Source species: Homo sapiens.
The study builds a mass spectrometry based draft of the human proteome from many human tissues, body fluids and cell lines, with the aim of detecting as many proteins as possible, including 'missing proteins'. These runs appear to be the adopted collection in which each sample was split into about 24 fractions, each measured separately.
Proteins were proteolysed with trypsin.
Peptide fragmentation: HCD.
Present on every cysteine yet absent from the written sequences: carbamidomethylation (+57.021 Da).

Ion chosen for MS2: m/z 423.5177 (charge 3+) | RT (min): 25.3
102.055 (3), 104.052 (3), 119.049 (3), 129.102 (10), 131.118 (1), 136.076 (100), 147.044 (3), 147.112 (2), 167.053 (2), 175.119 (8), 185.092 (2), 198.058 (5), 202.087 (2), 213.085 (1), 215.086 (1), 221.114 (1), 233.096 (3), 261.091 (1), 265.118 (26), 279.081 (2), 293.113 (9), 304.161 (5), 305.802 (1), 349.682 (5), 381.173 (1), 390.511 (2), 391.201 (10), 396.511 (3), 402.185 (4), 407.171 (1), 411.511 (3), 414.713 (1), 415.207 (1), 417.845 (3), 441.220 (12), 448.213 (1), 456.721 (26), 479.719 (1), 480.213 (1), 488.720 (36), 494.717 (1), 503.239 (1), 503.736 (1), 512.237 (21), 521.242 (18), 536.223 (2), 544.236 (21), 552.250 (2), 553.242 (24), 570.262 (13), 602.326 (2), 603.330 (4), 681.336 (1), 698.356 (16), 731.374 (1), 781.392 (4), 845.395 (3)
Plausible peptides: {"YEMM[Oxidation]KEHER": "low", "YEM[Oxidation]MKEHER": "low"}
The doubt is over which residue is modified.
Measured neutral mass: 1267.531 Da
What each peak is for the first candidate: 175.119 = y1, 304.161 = y2, 441.220 = y3, 221.114 = y3++, 570.262 = y4, 698.356 = y5, 349.682 = y5++, 845.395 = y6, 488.720 = y7++, 553.242 = y8++, 293.113 = b2, 552.250 = y4-H2O, 681.336 = y5-NH3, 781.392 = y6-CH4SO, 456.721 = y7-CH4SO++, 479.719 = y7-H2O++, 521.242 = y8-CH4SO++, 544.236 = y8-H2O++, 265.118 = a2, 402.185 = parent-CH4SO+++, 417.845 = parent-NH3+++, 233.096 = internal-EM-CO, 261.091 = internal-EM, 279.081 = internal-MM[Oxidation], 536.223 = internal-EMM[Oxidation]K, 102.055 = imm. E, 104.052 = imm. M, 136.076 = imm. Y